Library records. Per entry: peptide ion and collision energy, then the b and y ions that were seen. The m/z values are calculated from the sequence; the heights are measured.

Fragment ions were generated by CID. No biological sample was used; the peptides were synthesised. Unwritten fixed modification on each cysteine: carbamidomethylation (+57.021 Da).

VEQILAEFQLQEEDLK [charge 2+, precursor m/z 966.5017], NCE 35
'357.177' '0.121' b3
'375.224' '0.148' y3
'470.261' '0.129' b4
'501.759' '0.001' y8++
'504.266' '0.200' y4
'575.293' '0.002' y9++
'583.345' '0.260' b5
'633.309' '0.483' y5
'639.814' '0.003' y10++
'654.382' '0.305' b6
'675.333' '0.004' y11++
'731.875' '0.011' y12++
'761.368' '0.548' y6
'783.425' '0.436' b7
'788.417' '0.009' y13++
'852.446' '0.071' y14++
'874.452' '0.729' y7
'916.967' '0.012' y15++
'930.493' '0.506' b8
'1002.510' '0.573' y8
'1058.552' '0.370' b9
'1149.579' '0.997' y9
'1171.636' '0.635' b10
'1278.621' '0.907' y10
'1299.694' '0.361' b11
'1349.658' '1.000' y11
'1428.737' '0.213' b12
'1462.742' '0.366' y12
'1557.780' '0.198' b13
'1575.826' '0.088' y13
'1672.807' '0.081' b14
'1703.885' '0.007' y14
'1785.891' '0.127' b15

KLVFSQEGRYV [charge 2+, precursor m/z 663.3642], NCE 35
'242.186' '0.056' b2
'281.150' '0.026' y2
'288.181' '0.001' b5++
'312.161' '0.002' y5++
'341.255' '0.115' b3
'352.211' '0.002' b6++
'376.190' '0.002' y6++
'416.732' '0.001' b7++
'419.706' '0.004' y7++
'437.251' '0.031' y3
'445.243' '0.004' b8++
'488.323' '0.162' b4
'493.241' '0.013' y8++
'494.272' '0.344' y4
'523.293' '0.215' b9++
'542.775' '0.013' y9++
'575.355' '0.069' b5
'599.317' '0.026' y10++
'604.825' '0.392' b10++
'623.315' '0.206' y5
'703.414' '0.049' b6
'751.373' '0.203' y6
'832.456' '0.156' b7
'838.405' '0.703' y7
'889.478' '0.021' b8
'985.474' '1.000' y8
'1045.579' '0.040' b9
'1084.542' '0.808' y9
'1197.626' '0.403' y10
'1208.642' '0.015' b10

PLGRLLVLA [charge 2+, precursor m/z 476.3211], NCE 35
'203.139' '0.103' y2
'211.144' '0.026' b2
'268.166' '0.004' b3
'269.179' '0.007' b5++
'302.207' '0.033' y3
'325.721' '0.077' b6++
'342.742' '0.001' y6++
'375.255' '0.342' b7++
'415.292' '0.004' y4
'424.267' '0.025' b4
'431.797' '1.000' b8++
'528.376' '0.002' y5
'537.351' '0.026' b5
'650.435' '0.138' b6
'684.477' '0.003' y6
'741.498' '0.124' y7
'749.503' '0.362' b7
'854.582' '0.020' y8
'862.587' '0.030' b8

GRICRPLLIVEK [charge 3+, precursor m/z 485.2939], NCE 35
'147.113' '0.024' y1
'164.111' '0.001' b3++
'188.116' '0.001' y3++
'214.130' '0.007' b2
'244.126' '0.001' b4++
'276.155' '0.015' y2
'301.200' '0.002' y5++
'322.176' '0.055' b5++
'327.214' '0.004' b3
'375.224' '0.011' y3
'406.268' '0.009' y7++
'427.245' '0.013' b7++
'483.787' '0.001' b8++
'487.245' '0.001' b4
'488.308' '0.003' y4
'540.329' '0.149' b9++
'564.334' '0.012' y9++
'589.863' '0.391' b10++
'601.392' '0.016' y5
'620.876' '0.032' y10++
'643.346' '0.005' b5
'654.384' '1.000' b11++
'714.476' '0.003' y6
'740.398' '0.001' b6
'811.529' '0.026' y7
'853.482' '0.001' b7
'966.567' '0.001' b8
'967.630' '0.001' y8
'1079.651' '0.001' b9

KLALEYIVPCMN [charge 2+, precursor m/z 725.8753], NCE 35
'242.186' '0.001' b2
'264.101' '0.011' y2
'313.223' '0.003' b3
'359.710' '0.003' b6++
'416.252' '0.003' b7++
'424.132' '0.018' y3
'426.307' '0.012' b4
'514.313' '0.006' b9++
'521.185' '0.817' y4
'555.350' '0.052' b5
'594.328' '0.110' b10++
'620.253' '0.143' y5
'659.849' '0.184' b11++
'718.413' '0.024' b6
'733.337' '0.003' y6
'831.497' '0.168' b7
'896.400' '0.047' y7
'930.566' '1.000' b8
'1025.443' '0.017' y8
'1027.619' '0.012' b9
'1138.527' '0.007' y9
'1187.649' '0.026' b10
'1209.564' '0.013' y10
'1318.690' '0.019' b11
'1322.648' '0.004' y11

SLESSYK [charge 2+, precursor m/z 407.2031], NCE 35
'147.113' '0.013' y1
'201.123' '0.273' b2
'242.624' '0.009' y4++
'307.145' '0.007' y5++
'310.176' '0.013' y2
'330.166' '0.051' b3
'363.687' '0.032' y6++
'417.198' '0.007' b4
'484.240' '0.130' y4
'504.230' '0.008' b5
'613.283' '1.000' y5
'667.293' '0.013' b6
'726.367' '0.008' y6

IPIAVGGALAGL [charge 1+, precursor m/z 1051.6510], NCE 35
'324.228' '0.003' b3
'373.245' '0.008' y4
'395.265' '0.028' b4
'444.282' '0.006' y5
'494.334' '0.121' b5
'501.303' '0.009' y6
'551.355' '0.066' b6
'558.325' '0.060' y7
'608.377' '0.098' b7
'657.393' '0.106' y8
'679.414' '0.630' b8
'728.430' '0.098' y9
'792.498' '0.519' b9
'841.514' '0.016' y10
'863.535' '1.000' b10
'920.556' '0.576' b11
'938.567' '0.084' y11

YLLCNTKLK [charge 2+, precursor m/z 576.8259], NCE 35
'245.173' '0.001' y4++
'260.197' '0.060' y2
'277.155' '0.310' b2
'302.195' '0.001' y5++
'382.210' '0.034' y6++
'388.292' '0.030' y3
'390.239' '0.041' b3
'438.752' '0.603' y7++
'447.231' '0.006' b7++
'489.340' '0.068' y4
'495.294' '0.257' y8++
'503.773' '0.016' b8++
'550.269' '0.043' b4
'603.382' '0.169' y5
'664.312' '0.012' b5
'763.413' '0.579' y6
'765.360' '0.030' b6
'876.497' '1.000' y7
'893.455' '0.063' b7
'989.581' '0.054' y8
'1006.539' '0.183' b8

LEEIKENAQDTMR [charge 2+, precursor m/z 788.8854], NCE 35
'243.134' '0.113' b2
'306.159' '0.029' y2
'361.169' '0.009' y6++
'372.177' '0.326' b3
'407.207' '0.250' y3
'418.190' '0.022' y7++
'464.243' '0.021' b8++
'485.261' '0.133' b4
'522.234' '0.169' y4
'528.272' '0.064' b9++
'546.759' '0.228' y9++
'585.786' '0.073' b10++
'603.301' '0.418' y10++
'613.356' '0.048' b5
'636.309' '0.038' b11++
'650.293' '0.235' y5
'667.822' '0.310' y11++
'721.330' '0.271' y6
'732.343' '0.150' y12++
'742.398' '0.177' b6
'835.373' '0.442' y7
'856.441' '0.057' b7
'927.478' '0.052' b8
'964.415' '1.000' y8
'1055.537' '0.034' b9
'1092.510' '0.609' y9
'1170.564' '0.181' b10
'1205.594' '0.102' y10
'1271.611' '0.009' b11
'1334.637' '0.052' y11
'1402.652' '0.058' b12

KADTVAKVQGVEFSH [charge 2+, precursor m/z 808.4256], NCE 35
'243.109' '0.080' y2
'315.166' '0.152' b3
'390.177' '0.225' y3
'402.188' '0.005' y7++
'407.245' '0.003' b8++
'416.214' '0.031' b4
'471.274' '0.043' b9++
'515.282' '0.307' b5
'519.220' '0.395' y4
'549.319' '0.008' b11++
'551.288' '0.053' y10++
'586.320' '0.344' b6
'600.822' '0.045' y11++
'613.841' '0.058' b12++
'618.288' '0.093' y5
'651.346' '0.179' y12++
'675.310' '0.789' y6
'687.375' '0.246' b13++
'708.859' '0.359' y13++
'714.414' '0.477' b7
'730.891' '0.310' b14++
'744.378' '0.687' y14++
'813.483' '0.109' b8
'902.437' '0.883' y8
'941.541' '0.604' b9
'998.563' '0.085' b10
'1030.532' '0.560' y9
'1097.631' '0.765' b11
'1101.569' '1.000' y10
'1200.637' '0.174' y11
'1226.674' '0.472' b12
'1301.685' '0.391' y12
'1373.742' '0.429' b13
'1416.712' '0.049' y13
'1460.774' '0.613' b14
'1487.749' '0.029' y14